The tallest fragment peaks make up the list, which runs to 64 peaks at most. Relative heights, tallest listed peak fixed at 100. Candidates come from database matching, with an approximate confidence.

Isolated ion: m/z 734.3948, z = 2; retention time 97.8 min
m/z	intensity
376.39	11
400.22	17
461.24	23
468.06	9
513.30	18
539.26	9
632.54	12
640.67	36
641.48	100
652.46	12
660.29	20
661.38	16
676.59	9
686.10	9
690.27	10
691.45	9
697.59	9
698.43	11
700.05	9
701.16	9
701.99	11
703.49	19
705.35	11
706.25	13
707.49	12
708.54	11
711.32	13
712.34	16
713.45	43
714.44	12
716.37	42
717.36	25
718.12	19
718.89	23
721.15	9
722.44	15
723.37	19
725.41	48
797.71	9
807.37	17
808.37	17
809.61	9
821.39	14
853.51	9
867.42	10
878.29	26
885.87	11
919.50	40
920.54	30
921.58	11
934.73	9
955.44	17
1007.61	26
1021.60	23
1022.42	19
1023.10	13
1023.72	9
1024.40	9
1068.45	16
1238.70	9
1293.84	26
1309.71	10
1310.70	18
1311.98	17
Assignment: [TMT6plex]-GLLFFAENGDR, probability 0.99
PTMs: a TMT 6/10/11-plex tag on the N-terminus
Precursor mass error: +2.0 ppm
Bonds covered: 6 of 10
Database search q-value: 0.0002
Taxon: Homo sapiens
Interpreted peaks: 400.22 b2, 461.24 y4, 513.30 b3, 660.29 b4, 725.41 parent-H2O++, 807.37 b5, 808.37 y7, 955.44 y8, 1007.61 b7, 1068.45 y9, 1293.84 b10

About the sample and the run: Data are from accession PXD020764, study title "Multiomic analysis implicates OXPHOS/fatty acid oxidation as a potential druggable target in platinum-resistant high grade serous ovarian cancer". The sample originates from Homo sapiens. Proteins were cut into peptides with trypsin. The measurements used Orbitrap Fusion as the mass spectrometer and CID for fragmentation. MS2 resolution: low (0.5 m/z tolerance).